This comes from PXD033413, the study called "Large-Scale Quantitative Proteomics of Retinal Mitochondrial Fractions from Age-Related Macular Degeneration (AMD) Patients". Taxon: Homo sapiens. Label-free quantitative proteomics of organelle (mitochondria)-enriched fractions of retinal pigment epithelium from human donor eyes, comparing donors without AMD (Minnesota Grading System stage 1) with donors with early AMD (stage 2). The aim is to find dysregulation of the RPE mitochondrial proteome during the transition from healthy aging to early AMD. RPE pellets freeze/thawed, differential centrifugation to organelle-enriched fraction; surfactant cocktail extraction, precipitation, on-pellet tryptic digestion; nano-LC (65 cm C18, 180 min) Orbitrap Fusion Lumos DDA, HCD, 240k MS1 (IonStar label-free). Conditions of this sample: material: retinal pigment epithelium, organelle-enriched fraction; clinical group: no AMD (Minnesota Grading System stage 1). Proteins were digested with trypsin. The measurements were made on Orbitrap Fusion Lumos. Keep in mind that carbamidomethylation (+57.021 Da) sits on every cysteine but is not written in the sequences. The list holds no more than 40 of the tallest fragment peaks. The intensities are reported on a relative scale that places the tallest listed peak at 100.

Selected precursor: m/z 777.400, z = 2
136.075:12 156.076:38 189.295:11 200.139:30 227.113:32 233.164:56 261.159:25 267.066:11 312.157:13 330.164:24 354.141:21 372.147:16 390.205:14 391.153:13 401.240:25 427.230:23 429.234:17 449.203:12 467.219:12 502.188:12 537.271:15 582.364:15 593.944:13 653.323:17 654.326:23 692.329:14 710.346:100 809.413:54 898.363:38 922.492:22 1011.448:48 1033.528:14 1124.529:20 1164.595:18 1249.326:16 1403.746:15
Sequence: LFENQLVGPESIAH 99%
Modified residues: none
Formula: C70H108N18O22
Intensity explained: 58%
Peptide ends: one end was not made by the enzyme
Order taken from the database: L1-F2, N4-Q5, P9-E10, S11-I12
Peak assignments:
136.075 12 n/a
156.076 38 y(1)
189.295 11 n/a
200.139 30 n/a
227.113 32 y(2)
233.164 56 a(2)
261.159 25 b(2)
267.066 11 n/a
312.157 13 internal ESI-H2O
330.164 24 internal ESI
354.141 21 internal ENQ-H2O
372.147 16 internal ENQ
390.205 14 b(3)
391.153 13 n/a
401.240 25 n/a
427.230 23 y(4)
429.234 17 n/a
449.203 12 n/a
467.219 12 n/a
502.188 12 n/a
537.271 15 n/a
582.364 15 n/a
593.944 13 n/a
653.323 17 y(6)
654.326 23 n/a
692.329 14 y(7)-H2O
710.346 100 y(7)
809.413 54 y(8)
898.363 38 n/a
922.492 22 y(9)
1011.448 48 n/a
1033.528 14 y(10)-NH3
1124.529 20 n/a
1164.595 18 y(11)
1249.326 16 n/a
1403.746 15 n/a